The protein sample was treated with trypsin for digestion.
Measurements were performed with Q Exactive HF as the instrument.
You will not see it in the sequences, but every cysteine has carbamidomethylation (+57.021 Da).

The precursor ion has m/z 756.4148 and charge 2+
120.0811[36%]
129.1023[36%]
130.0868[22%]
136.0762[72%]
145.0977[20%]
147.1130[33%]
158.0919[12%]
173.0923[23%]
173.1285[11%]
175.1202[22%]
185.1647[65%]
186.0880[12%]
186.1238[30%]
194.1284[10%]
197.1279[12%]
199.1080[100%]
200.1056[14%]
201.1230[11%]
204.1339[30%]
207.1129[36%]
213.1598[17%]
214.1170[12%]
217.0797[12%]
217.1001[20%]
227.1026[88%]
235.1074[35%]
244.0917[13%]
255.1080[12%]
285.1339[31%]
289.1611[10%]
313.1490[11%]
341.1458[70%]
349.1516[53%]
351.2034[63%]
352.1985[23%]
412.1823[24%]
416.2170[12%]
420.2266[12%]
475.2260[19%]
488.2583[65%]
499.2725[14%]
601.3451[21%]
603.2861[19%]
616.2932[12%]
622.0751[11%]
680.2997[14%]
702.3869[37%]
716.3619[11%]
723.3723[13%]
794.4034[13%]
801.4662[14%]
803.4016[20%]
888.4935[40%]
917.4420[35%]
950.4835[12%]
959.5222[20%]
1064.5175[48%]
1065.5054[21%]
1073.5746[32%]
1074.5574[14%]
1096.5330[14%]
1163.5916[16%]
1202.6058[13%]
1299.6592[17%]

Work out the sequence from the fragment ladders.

Precursor m/z 756.4148, charge 2+, neutral mass 1510.815 Da.

y series from the C-terminal end, starting value H2O + H+ (19.018):
y1 147.1130: +128.0952 = K
y2 204.1339: +57.0209 = G
y3 351.2034: +147.0695 = F
y4 488.2583: +137.0549 = H
y5 601.3451: +113.0868 = L/I
y6 702.3869: +101.0418 = T
y7 801.4662: +99.0793 = V
y8 888.4935: +87.0273 = S
y9 959.5222: +71.0287 = A
y10 1073.5746: +114.0524 = N
y11 1202.6058: +129.0312 = E
y12 1299.6592: +97.0534 = P
Last y ion to MH+: 212.16 = a gap, perhaps L/I + V

Reading, N- to C-terminus: [212.16]PENASVTLHFGK (unresolved stretches are given as masses). Mass does not tell L from I, so L stands for either.

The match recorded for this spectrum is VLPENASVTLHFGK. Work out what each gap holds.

212.16 = VL (calculated 212.152)
Peptide mass: 1510.814 Da (calculated).

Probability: 0.99
Marked peaks: 147.1130 [y1], 204.1339 [y2], 351.2034 [y3], 488.2583 [y4], 601.3451 [y5], 702.3869 [y6], 801.4662 [y7], 888.4935 [y8], 959.5222 [y9], 1073.5746 [y10], 1202.6058 [y11], 1299.6592 [y12], 213.1598 [b2], 129.1023 [y1-H2O], 130.0868 [y1-NH3], 186.1238 [y2-H2O], 185.1647 [a2], 341.1458 [int. PEN], 352.1985 [int. TLH], 412.1823 [int. PENA], 120.0811 [F immonium]